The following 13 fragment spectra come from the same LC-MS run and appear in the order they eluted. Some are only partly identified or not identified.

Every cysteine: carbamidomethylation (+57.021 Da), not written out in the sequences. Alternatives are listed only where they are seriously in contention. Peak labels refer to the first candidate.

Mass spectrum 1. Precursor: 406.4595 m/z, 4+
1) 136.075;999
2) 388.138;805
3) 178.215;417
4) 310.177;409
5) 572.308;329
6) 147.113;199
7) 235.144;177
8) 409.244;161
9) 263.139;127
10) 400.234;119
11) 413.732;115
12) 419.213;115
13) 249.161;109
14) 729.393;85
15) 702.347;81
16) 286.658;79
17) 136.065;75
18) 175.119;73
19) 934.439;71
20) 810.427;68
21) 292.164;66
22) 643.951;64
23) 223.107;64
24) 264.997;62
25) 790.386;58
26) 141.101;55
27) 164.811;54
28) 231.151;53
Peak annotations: 136.075 immonium Y | 147.113 y1 | 235.144 internal VY-CO | 263.139 internal VY | 286.658 y4++ | 292.164 y2-H2O | 310.177 y2 | 409.244 y3 | 572.308 y4 | 702.347 b5 | 934.439 b7-H2O
Candidates:
  SRK[GG]ESYSVYVYK - good, 90%
Mods: a diglycine remnant of ubiquitin on K3
Error: -0.7 ppm

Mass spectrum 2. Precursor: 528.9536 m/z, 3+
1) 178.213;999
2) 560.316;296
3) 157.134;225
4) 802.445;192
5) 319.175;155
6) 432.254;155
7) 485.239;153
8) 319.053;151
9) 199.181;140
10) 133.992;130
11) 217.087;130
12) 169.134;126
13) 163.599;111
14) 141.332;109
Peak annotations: 157.134 a2 | 319.175 y3 | 432.254 y4 | 485.239 b5 | 560.316 y6 | 802.445 y7
Candidates:
  LANDAAQVK[GG]GAIGSR - good, 90%
Mods: a diglycine remnant of ubiquitin on K9
Error: +0.6 ppm

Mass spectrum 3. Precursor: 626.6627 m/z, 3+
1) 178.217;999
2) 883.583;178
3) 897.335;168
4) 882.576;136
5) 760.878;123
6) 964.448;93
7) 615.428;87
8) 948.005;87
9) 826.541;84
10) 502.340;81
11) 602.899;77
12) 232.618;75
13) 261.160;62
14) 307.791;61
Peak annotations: 502.340 y3 | 615.428 y4 | 882.576 y7 | 897.335 b8
Candidates:
  HNEETGDNVGPLIIK[GG]K - good, 85%
Mods: a diglycine remnant of ubiquitin on K15
Error: +1.1 ppm

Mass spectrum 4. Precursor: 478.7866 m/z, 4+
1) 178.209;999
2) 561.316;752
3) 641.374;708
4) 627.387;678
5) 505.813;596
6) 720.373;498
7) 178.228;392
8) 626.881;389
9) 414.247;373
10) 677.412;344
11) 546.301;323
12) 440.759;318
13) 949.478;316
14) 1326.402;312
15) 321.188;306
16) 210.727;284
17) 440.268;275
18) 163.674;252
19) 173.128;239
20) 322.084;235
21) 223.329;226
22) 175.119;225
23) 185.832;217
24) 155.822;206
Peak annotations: 175.119 y1 | 321.188 y6++ | 414.247 b4 | 440.759 y8-NH3++ | 505.813 y9++ | 561.316 b5 | 626.881 y10++ | 627.387 b10-H2O++ | 641.374 y6
Candidates:
  RASVFVK[GG]LQKPNAAIR - good, 85%
Mods: a diglycine remnant of ubiquitin on K7
Error: +0.3 ppm

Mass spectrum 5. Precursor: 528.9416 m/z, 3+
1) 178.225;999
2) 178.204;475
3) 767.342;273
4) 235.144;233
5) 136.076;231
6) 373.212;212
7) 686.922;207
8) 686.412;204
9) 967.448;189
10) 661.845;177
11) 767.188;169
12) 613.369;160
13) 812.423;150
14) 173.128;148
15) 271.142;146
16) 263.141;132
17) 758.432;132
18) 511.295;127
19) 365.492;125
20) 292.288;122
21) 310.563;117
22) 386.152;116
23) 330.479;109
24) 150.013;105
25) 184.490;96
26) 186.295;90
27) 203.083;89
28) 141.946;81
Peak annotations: 136.076 immonium Y | 235.144 a2 | 263.141 b2 | 373.212 y3 | 661.845 y10++ | 767.342 y6 | 967.448 y8
Candidates:
  VYIK[GG]TVACYPEK - good, 90%
Mods: a diglycine remnant of ubiquitin on K4
Error: +0.8 ppm

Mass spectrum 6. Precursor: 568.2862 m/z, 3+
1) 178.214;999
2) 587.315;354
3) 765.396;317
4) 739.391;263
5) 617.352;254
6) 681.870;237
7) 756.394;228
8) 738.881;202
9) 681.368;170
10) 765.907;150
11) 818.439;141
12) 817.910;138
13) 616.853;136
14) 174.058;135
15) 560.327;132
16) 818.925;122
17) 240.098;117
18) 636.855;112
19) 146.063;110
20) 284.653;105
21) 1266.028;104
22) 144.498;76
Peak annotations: 146.063 a1 | 174.058 b1 | 587.315 y9++ | 636.855 y10++ | 756.394 y12-H2O++ | 765.396 y12++
Candidates:
  [Acetyl]-MEQVNELKEKGNK[GG] - tentative, 50%
  [Acetyl]-MEQVNELKEK[GG]GNK - speculative, 20%
  [Acetyl]-MEQVNELK[GG]EKGNK - speculative, 15%
Localization is not certain.

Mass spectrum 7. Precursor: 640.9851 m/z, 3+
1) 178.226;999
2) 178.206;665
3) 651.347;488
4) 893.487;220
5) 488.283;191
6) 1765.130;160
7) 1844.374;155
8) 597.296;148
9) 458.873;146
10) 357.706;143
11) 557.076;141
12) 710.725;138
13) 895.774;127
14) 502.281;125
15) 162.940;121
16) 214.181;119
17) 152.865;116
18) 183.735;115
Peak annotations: 488.283 y4 | 651.347 y5 | 893.487 y6
Candidates:
  QNFHMEQLK[GG]YAELR - tentative, 60%

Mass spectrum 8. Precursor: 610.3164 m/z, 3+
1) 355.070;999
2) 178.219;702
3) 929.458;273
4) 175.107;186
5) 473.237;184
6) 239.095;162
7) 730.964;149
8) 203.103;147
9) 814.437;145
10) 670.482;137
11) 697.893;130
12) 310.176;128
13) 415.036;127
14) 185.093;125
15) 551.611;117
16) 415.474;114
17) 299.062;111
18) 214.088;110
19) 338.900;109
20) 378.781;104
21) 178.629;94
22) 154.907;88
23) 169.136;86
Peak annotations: 175.107 a2 | 185.093 b2-H2O | 203.103 b2 | 310.176 y2 | 473.237 y3 | 814.437 y6 | 929.458 y7
Candidates:
  TTELVNK[GG]DLDIYYK - good, 90%
Mods: a diglycine remnant of ubiquitin on K7
Error: +1.1 ppm

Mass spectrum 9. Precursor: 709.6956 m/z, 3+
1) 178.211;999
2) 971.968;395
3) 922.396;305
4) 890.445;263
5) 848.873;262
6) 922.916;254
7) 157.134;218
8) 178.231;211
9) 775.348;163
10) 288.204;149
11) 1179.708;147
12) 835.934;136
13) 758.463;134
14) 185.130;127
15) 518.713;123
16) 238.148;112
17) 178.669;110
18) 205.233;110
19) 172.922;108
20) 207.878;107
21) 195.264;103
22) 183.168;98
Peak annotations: 157.134 a2 | 185.130 b2 | 288.204 y2 | 890.445 y14++ | 971.968 y15++
Candidates:
  AIYSSFKDDVDLK[GG]QDLR - speculative, 35%
  AIYSSFK[GG]DDVDLKQDLR - speculative, 25%
Localization is not certain.

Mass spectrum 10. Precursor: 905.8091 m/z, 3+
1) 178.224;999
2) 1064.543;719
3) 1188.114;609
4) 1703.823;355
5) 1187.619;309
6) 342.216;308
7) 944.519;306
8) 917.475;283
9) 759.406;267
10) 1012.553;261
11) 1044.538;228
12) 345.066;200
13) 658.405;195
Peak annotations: 342.216 b2 | 759.406 y7 | 917.475 y9 | 1012.553 b8 | 1064.543 y10 | 1187.619 y22++ | 1188.114 y22++ 13C
Candidates:
  K[GG]VTSVVFHPSQDLVFSASPDATIR - tentative, 60%

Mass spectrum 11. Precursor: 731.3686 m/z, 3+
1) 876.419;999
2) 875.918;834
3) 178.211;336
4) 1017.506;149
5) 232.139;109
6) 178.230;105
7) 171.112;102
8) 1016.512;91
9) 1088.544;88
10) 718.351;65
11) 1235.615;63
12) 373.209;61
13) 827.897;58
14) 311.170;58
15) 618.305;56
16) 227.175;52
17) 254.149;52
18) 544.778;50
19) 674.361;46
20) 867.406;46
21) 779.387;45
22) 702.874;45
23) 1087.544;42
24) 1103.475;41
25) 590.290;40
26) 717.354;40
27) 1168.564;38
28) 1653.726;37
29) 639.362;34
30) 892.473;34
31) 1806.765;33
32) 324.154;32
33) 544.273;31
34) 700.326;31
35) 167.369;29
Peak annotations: 171.112 b2 | 311.170 b4-H2O | 324.154 internal PPE | 779.387 y5 | 867.406 y13-NH3++ | 875.918 y13++ | 876.419 y13++ 13C | 892.473 y6 | 1168.564 y8
Candidates:
  AVASLPPEQMFELMKQMK[GG] - fair, 65%
  AVASLPPEQMFELMK[GG]QMK - speculative, 25%
Localization is not certain.

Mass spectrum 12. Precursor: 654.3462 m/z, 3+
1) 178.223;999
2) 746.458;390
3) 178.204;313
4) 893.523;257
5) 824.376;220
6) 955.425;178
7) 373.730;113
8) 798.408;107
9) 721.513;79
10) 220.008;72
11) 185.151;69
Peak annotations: 373.730 y5++ | 746.458 y5 | 824.376 b7 | 893.523 y6 | 955.425 b8
Candidates:
  ETHEVLDMLFPK[GG]FLK - good, 85%
Mods: a diglycine remnant of ubiquitin on K12
Error: +2.0 ppm

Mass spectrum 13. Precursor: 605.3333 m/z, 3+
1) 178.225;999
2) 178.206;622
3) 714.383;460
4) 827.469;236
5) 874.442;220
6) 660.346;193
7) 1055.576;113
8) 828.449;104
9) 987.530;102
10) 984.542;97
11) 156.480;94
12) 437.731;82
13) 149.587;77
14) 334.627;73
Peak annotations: 437.731 b7++ | 660.346 b5 | 714.383 y6 | 827.469 y7 | 874.442 b7 | 987.530 b8 | 1055.576 y9
Candidates:
  K[GG]AAQFVDLLGYFSLK - good, 90%
Mods: a diglycine remnant of ubiquitin on K1
Error: +0.4 ppm

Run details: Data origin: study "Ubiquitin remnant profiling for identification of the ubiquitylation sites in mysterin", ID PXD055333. Sample species: Homo sapiens. Recorded for this sample: strain: HEK293T; material: cells; extract: K-ε-GG ubiquitin remnant peptide enrichment. The enzyme used for digestion was trypsin. Instrument used: Orbitrap Fusion Lumos. Fragmentation used: HCD.